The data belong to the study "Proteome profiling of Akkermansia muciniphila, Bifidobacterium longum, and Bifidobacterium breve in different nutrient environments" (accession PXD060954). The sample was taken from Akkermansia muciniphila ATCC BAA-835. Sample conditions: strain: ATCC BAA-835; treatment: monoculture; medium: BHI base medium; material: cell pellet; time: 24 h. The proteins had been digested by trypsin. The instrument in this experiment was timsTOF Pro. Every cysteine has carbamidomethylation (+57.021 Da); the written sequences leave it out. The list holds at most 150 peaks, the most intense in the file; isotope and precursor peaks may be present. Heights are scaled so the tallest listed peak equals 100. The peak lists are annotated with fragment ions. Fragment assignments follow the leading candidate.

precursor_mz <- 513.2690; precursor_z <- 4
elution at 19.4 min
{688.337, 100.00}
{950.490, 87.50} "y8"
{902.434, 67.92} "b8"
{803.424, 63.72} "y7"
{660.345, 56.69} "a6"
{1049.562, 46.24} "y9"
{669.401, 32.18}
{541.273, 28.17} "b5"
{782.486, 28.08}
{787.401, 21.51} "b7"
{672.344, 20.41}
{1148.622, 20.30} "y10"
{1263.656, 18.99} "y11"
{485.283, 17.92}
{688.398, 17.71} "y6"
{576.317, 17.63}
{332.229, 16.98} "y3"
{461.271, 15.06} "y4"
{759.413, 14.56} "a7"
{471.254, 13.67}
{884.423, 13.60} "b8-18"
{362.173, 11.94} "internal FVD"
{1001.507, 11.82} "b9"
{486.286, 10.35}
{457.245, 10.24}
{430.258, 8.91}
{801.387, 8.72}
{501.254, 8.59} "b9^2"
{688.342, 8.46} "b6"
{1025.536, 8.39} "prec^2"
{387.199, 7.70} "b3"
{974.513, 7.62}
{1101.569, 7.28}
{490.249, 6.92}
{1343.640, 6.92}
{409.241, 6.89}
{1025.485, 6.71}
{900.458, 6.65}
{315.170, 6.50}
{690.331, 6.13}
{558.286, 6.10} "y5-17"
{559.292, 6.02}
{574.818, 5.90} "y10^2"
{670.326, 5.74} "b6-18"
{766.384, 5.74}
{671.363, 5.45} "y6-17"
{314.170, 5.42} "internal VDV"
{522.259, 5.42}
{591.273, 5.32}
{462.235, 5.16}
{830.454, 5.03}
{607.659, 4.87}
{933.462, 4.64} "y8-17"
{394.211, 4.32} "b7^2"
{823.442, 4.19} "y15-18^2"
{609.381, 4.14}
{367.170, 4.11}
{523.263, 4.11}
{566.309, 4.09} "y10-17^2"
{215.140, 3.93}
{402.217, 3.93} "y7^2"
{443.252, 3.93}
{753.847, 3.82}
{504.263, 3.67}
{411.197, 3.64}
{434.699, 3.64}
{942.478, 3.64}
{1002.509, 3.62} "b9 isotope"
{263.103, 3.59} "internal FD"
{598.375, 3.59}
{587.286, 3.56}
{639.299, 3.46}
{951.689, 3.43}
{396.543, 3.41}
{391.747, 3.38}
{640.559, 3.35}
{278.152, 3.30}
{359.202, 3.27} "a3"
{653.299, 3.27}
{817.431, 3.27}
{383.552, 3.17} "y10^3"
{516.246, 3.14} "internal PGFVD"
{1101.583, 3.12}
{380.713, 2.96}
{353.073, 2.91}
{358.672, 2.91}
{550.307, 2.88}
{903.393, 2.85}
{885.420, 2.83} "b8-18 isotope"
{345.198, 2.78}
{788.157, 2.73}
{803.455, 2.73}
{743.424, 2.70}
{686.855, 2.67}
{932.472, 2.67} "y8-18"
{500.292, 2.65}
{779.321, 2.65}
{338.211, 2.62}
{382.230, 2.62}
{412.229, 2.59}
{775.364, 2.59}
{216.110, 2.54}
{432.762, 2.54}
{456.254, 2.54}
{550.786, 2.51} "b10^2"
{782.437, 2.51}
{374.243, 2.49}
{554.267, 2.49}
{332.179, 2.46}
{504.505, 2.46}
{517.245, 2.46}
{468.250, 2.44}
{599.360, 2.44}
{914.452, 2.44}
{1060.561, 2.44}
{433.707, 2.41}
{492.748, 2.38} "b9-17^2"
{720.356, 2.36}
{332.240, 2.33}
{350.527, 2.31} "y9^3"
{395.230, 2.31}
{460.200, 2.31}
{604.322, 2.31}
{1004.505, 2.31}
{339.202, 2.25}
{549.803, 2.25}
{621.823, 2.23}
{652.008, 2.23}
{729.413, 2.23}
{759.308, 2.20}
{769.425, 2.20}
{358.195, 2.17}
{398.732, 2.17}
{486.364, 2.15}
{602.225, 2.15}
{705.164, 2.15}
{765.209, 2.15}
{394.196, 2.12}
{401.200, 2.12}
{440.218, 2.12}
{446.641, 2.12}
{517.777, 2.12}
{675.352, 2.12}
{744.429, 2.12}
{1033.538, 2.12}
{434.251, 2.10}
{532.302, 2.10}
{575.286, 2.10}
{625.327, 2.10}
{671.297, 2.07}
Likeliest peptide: TERPGFVDVVFDINEGKK, secure
Mods: none; Elemental formula: C92H144N24O29; Calculated mass: 2049.0531 Da; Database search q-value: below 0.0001; Measured neutral mass: 2049.047 Da; Order not fixed by the main ion series: T1-R3, P4-G5, I13-N14, G16-K18